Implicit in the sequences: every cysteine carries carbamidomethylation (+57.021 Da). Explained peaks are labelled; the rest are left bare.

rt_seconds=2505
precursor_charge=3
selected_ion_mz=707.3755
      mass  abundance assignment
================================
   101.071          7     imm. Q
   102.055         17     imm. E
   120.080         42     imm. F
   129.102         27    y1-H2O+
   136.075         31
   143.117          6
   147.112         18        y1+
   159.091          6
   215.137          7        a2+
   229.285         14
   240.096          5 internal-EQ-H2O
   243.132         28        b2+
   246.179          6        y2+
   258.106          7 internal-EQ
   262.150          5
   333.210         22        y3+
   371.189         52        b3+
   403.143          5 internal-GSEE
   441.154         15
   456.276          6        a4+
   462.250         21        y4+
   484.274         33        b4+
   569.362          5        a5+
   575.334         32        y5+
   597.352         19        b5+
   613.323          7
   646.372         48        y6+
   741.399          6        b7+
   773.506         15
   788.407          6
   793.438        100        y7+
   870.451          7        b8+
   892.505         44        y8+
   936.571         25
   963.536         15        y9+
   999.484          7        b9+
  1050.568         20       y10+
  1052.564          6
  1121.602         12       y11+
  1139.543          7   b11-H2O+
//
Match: LEQIIGSEEASAVFALESVK
Certainty: 0.99
Close rivals: none found
Modifications: none
Elemental formula: C94H154N22O33
Error: -0.1 ppm
Share of listed intensity explained: 82%
Cleavages seen: 17 of 19
Protein: Protease, insulinase family/protease, insulinase family (VC_0554, Q9KUG7)
Residues whose order the peaks leave open: L1-E2, G6-S7

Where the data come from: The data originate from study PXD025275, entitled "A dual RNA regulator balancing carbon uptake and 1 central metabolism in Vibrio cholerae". Derived from Vibrio cholerae O1 biovar El Tor str. N16961. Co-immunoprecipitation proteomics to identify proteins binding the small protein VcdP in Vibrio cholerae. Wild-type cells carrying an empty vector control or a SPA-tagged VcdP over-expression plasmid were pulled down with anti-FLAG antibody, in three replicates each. Recorded for this sample: material: cell lysate immunoprecipitate; genotype: wild type with SPA-tagged vcdP over-expression plasmid; treatment: anti-FLAG pull-down; medium: LB; time: mid-log phase. Cleavage enzyme: trypsin. Note that the data were acquired on Q Exactive Plus with HCD fragmentation.